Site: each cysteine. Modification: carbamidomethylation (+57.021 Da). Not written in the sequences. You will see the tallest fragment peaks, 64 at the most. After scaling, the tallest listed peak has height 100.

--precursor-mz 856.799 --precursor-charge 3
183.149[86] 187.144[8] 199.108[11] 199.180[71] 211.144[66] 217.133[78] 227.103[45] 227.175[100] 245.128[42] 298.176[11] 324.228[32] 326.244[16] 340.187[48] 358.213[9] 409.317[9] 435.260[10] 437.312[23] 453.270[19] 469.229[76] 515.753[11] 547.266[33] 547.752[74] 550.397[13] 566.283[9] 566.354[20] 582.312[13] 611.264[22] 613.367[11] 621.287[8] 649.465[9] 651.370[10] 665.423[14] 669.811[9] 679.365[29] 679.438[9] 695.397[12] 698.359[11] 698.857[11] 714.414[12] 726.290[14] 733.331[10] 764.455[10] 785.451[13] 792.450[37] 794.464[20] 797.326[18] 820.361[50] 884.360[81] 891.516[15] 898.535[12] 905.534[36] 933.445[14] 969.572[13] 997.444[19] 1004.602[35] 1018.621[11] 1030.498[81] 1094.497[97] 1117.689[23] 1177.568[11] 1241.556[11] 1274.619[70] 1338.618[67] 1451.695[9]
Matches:
1. LIVPEIEPLILPFPISADM(ox)SAMR, leaning
2. LIVPEIEPLILPFPISADMSAM(ox)R, doubtful
Organism: Aliivibrio salmonicida | Observed mass: 2567.375 Da
Marked peaks (top candidate):
183.149[86][?] 187.144[8][?] 199.108[11][?] 199.180[71][a_2] 211.144[66][?] 217.133[78][?] 227.103[45][?] 227.175[100][b_2] 245.128[42][?] 298.176[11][PIS internal] 324.228[32][PLI internal] 326.244[16][b_3] 340.187[48][PEI internal] 358.213[9][LPF internal] 409.317[9][?] 435.260[10][?] 437.312[23][PLIL internal] 453.270[19][IEPL internal] 469.229[76][PEIE internal] 515.753[11][y_10-CH4SO^2] 547.266[33][y_5-CH4SO] 547.752[74][y_10^2] 550.397[13][?] 566.283[9][PEIEP internal] 566.354[20][?] 582.312[13][?] 611.264[22][y_5] 613.367[11][?] 621.287[8][y_11^2] 649.465[9][?] 651.370[10][?] 665.423[14][b_6] 669.811[9][y_12^2] 679.365[29][PEIEPL internal] 679.438[9][?] 695.397[12][?] 698.359[11][?] 698.857[11][?] 714.414[12][?] 726.290[14][y_6] 733.331[10][y_7-CH4SO] 764.455[10][?] 785.451[13][?] 792.450[37][?] 794.464[20][b_7] 797.326[18][y_7] 820.361[50][y_8-CH4SO] 884.360[81][y_8] 891.516[15][b_8] 898.535[12][?] 905.534[36][?] 933.445[14][y_9-CH4SO] 969.572[13][?] 997.444[19][y_9] 1004.602[35][b_9] 1018.621[11][?] 1030.498[81][y_10-CH4SO] 1094.497[97][y_10] 1117.689[23][b_10] 1177.568[11][y_11-CH4SO] 1241.556[11][y_11] 1274.619[70][y_12-CH4SO] 1338.618[67][y_12] 1451.695[9][y_13]

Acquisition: Species of origin: Aliivibrio salmonicida LFI1238. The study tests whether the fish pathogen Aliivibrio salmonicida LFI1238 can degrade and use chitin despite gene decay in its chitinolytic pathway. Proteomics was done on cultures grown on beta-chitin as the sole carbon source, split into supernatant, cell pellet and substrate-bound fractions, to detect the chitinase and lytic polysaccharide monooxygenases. Conditions of this sample: strain: LFI1238; medium: minimal medium with 1% beta-chitin as sole carbon source; time: mid-exponential phase. Protein cleavage by trypsin. Run on Q Exactive, fragmented with HCD.